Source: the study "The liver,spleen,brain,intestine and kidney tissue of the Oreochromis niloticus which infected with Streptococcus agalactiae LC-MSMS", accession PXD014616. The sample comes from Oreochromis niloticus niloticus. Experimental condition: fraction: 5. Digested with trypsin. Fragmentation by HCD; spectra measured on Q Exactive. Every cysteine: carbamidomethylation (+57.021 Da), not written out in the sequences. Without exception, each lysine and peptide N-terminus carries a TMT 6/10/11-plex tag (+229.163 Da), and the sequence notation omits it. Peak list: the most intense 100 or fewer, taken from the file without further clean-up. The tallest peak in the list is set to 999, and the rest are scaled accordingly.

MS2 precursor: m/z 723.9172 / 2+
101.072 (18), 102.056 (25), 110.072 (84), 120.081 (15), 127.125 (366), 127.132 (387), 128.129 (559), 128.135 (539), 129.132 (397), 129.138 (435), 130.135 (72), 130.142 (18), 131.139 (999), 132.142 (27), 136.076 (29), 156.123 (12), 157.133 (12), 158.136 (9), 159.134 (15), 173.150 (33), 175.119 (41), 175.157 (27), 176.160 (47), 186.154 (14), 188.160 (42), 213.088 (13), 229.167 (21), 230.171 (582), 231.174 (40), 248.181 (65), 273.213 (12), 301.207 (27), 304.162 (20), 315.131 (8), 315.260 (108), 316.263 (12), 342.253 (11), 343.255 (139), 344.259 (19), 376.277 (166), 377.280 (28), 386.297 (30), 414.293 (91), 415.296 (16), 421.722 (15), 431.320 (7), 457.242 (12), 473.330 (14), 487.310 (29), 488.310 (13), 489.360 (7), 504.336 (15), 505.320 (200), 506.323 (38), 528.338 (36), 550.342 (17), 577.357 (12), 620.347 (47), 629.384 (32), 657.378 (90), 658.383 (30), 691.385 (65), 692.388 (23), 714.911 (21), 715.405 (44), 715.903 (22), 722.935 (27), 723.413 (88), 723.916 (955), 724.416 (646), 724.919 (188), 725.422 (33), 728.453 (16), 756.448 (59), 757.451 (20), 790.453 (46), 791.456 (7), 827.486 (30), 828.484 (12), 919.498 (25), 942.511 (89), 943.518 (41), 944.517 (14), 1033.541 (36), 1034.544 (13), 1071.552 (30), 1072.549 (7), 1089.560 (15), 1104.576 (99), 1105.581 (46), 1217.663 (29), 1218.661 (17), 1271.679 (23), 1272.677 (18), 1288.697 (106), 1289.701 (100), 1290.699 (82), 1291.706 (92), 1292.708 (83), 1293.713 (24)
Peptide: IANEVADEK (99%)
PTMs: only the fixed ones
Error: +4.6 ppm
Source protein: Glycerol-3-phosphate dehydrogenase [NAD(+)] (GPD1, A0A669BHE3)
Residues: 155-163
Protein's organism: Oreochromis niloticus
Measured neutral mass: 1445.820 Da
Order not shown by the fragments: none
Annotation: immonium E (102.056) | reporter ion (127.125) | reporter ion (127.132) | reporter ion (128.129) | reporter ion (128.135) | reporter ion (129.132) | reporter ion (129.138) | reporter ion (130.135) | reporter ion (130.142) | reporter ion (131.139) | reporter ion+i (132.142) | tag ion (230.171) | tag ion+i (231.174) | internal ANE (315.131) | a(1) (315.260) | a(1)+i (316.263) | b(1) (343.255) | b(1)+i (344.259) | y(1) (376.277) | y(1)+i (377.280) | a(2) (386.297) | b(2) (414.293) | b(2)+i (415.296) | y(2)-H2O (487.310) | y(2)-H2O+i (488.310) | y(2) (505.320) | y(2)+i (506.323) | b(3) (528.338) | y(3) (620.347) | a(4) (629.384) | b(4) (657.378) | b(4)+i (658.383) | y(4) (691.385) | y(4)+i (692.388) | parent-H2O²⁺ (714.911) | parent-NH3²⁺ (715.405) | parent-NH3²⁺+i (715.903) | parent²⁺ (723.916) | parent²⁺+i (724.416) | parent²⁺+2i (724.919) | parent²⁺+3i (725.422) | a(5) (728.453) | b(5) (756.448) | b(5)+i (757.451) | y(5) (790.453) | y(5)+i (791.456) | b(6) (827.486) | b(6)+i (828.484) | y(6) (919.498) | b(7) (942.511) | b(7)+i (943.518) | b(7)+2i (944.517) | y(7) (1033.541) | y(7)+i (1034.544) | b(8) (1071.552) | b(8)+i (1072.549) | y(8) (1104.576) | y(8)+i (1105.581)